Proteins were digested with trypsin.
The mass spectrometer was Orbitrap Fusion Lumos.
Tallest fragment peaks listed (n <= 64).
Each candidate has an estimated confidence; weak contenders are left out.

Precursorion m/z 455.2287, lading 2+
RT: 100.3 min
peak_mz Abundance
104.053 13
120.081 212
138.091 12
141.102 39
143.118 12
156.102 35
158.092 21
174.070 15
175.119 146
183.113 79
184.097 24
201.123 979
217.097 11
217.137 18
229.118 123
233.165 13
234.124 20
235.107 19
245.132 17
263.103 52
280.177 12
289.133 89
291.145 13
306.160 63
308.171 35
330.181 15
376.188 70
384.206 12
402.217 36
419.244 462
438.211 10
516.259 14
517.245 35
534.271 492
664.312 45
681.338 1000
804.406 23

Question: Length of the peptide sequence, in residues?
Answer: It contains 7 residues.

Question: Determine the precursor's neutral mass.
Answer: A neutral mass of 908.443 Da follows from (m/z − 1.00728) × 2.

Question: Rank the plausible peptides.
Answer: {"DLFDLMR": 0.99}

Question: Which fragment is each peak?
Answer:
104.05  imm(M)
120.08  imm(F)
158.09  y1-NH3+
175.12  y1+
201.12  a2+
217.14  LM-CO internal
229.12  b2+
235.11  FD-CO internal
245.13  LM internal
263.10  FD internal
289.13  y2-NH3+
306.16  y2+
376.19  b3+
402.22  y3-NH3+
419.24  y3+
516.26  y4-H2O+
517.25  y4-NH3+
534.27  y4+
664.31  y5-NH3+
681.34  y5+

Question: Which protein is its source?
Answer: Enoyl-[acyl-carrier-protein] reductase, mitochondrial (g.20942, A0A1B6EQ08, Cuerna arida), residues 330 to 336.

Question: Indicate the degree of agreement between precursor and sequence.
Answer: Referenced to the computed m/z of 455.2286, the error is +0.3 ppm.

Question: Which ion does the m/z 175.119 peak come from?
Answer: That peak, m/z 175.119, is y1+: the last residue (R), charge 1+.